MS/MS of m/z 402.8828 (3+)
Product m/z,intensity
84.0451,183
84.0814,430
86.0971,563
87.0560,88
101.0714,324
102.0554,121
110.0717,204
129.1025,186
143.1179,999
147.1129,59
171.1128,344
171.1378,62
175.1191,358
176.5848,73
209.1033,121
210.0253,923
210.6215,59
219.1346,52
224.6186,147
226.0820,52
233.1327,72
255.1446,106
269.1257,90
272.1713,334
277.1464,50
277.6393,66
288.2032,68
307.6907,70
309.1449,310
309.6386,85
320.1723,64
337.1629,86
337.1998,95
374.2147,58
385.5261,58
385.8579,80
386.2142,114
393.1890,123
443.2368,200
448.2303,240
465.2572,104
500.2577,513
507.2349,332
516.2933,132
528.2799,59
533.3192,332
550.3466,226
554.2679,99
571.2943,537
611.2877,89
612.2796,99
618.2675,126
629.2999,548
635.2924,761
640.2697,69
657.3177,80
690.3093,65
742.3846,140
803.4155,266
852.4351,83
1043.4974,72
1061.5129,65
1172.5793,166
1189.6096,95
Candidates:
1) KAHQIENNPR (confidence 99%)
Mods: none
Mass error: +0.0 ppm
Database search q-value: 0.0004
Observed mass: 1205.627 Da
Peaks accounted for: 84.0451 [imm(E-H2O)] | 84.0814 [imm(K-NH3)] | 86.0971 [imm(L/I)] | 87.0560 [imm(N)] | 101.0714 [imm(Q)] | 102.0554 [imm(E)] | 110.0717 [imm(H)] | 175.1191 [y1] | 224.6186 [b4-NH3^2+] | 233.1327 [b4^2+] | 255.1446 [y2-NH3] | 272.1713 [y2] | 320.1723 [b3-NH3] | 337.1629 [int(AHQ)] | 337.1998 [b3] | 386.2142 [y3] | 448.2303 [b4-NH3] | 465.2572 [b4] | 500.2577 [y4] | 611.2877 [y5-H2O] | 612.2796 [y5-NH3] | 629.2999 [y5] | 742.3846 [y6] | 803.4155 [b7-H2O] | 852.4351 [y7-H2O] | 1061.5129 [y9-NH3]

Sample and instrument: The digest was prepared with trypsin. Acquisition was done on Q Exactive Plus.